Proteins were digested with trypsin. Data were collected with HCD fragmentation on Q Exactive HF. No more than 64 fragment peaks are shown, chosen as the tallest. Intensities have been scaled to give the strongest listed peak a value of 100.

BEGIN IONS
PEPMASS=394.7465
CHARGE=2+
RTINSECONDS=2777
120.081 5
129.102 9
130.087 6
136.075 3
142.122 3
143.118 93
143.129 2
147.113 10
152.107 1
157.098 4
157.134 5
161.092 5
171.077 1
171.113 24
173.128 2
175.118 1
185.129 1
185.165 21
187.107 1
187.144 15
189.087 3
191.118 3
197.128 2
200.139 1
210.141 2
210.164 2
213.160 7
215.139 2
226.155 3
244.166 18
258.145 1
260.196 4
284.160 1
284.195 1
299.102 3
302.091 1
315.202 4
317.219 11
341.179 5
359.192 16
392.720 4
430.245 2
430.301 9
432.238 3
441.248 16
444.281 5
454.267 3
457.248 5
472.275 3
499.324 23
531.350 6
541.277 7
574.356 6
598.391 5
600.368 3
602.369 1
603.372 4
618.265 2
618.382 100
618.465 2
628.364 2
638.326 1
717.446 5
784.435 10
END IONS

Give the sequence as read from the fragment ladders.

The neutral mass calculated from the precursor m/z 394.7465 and charge 2+ is 787.478 Da.

y series | from C-terminus | start H2O + H+ (19.018):
y1 147.113: +128.095 = K
y2 260.196: +113.083 = L/I
y3 317.219: +57.023 = G
y4 430.301: +113.082 = L/I
y5 531.350: +101.049 = T
y6 618.382: +87.032 = S
y7 717.446: +99.064 = V
From the last y ion to the intact peptide (MH+): 71.04 = A

b series, N-terminal end first, starting from the mass of a proton (1.007):
b2 171.113: +170.106 = a gap consistent with A + V, or G + L/I
b3 258.145: +87.032 = S
b4 359.192: +101.047 = T
b5 472.275: +113.083 = L/I
From the end of the b ladder to the whole peptide (MH+, less water): 298.20 = a gap that this step does not resolve

Sequence matched: AVSTLGIK (theoretical mass 787.480 Da). These steps cannot tell L from I.

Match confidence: firm
Peak assignments: [(147.11, "y1"), (260.20, "y2"), (317.22, "y3"), (430.30, "y4"), (531.35, "y5"), (618.38, "y6"), (717.45, "y7"), (171.11, "b2"), (258.15, "b3"), (359.19, "b4"), (472.28, "b5"), (129.10, "y1-H2O"), (130.09, "y1-NH3"), (600.37, "y6-H2O"), (341.18, "b4-H2O"), (454.27, "b5-H2O"), (143.12, "a2"), (444.28, "a5"), (161.09, "ST-CO internal"), (171.08, "ST-H2O internal"), (187.11, "VS internal"), (187.14, "TL-CO internal"), (189.09, "ST internal"), (197.13, "TL-H2O internal"), (215.14, "TL internal"), (284.20, "LGI internal")]